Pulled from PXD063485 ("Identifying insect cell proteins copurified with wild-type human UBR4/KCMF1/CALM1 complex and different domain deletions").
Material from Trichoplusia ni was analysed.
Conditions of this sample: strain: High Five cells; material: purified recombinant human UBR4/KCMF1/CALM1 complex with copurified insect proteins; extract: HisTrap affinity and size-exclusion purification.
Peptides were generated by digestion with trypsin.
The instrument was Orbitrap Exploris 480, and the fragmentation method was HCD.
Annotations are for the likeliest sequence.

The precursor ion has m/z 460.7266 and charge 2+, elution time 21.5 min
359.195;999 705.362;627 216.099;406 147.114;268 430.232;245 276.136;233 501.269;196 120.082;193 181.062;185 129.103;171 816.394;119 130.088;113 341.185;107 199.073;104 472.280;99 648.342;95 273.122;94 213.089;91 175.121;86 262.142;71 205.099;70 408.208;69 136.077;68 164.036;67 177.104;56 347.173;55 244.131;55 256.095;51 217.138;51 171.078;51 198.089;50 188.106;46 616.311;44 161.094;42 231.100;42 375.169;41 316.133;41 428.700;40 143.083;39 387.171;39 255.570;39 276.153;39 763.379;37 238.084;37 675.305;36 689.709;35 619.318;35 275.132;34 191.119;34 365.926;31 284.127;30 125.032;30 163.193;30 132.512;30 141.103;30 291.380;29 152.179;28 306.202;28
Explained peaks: y1 at 147.114, y2 at 262.142, y3 at 359.195, y4 at 430.232, y5 at 501.269, y6 at 648.342, y7 at 705.362, b2 at 216.099, b3 at 273.122, y1-H2O at 129.103, y1-NH3 at 130.088, y2-H2O at 244.131, y3-H2O at 341.185, y8-NH3 at 816.394, y8-H2O²⁺ at 408.208, b2-H2O at 198.089, b2-NH3 at 199.073, b3-NH3 at 256.095, a2 at 188.106, int. AA at 143.083, int. GF-CO at 177.104, int. GF at 205.099, int. PD at 213.089, int. GFA at 276.136, int. APD at 284.127, int. GFAA at 347.173, imm F at 120.082
Best candidate: SQGFAAPDK - 0.99
PTMs: none
Elemental formula: C40H61N11O14
Intensity explained: 76%
Backbone bonds with an ion: 7 of 8
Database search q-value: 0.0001
From protein: Hemolin (LOC113507179, A0A7E5WY89)
Residues: 293-301
Order not shown by the fragments: S1-Q2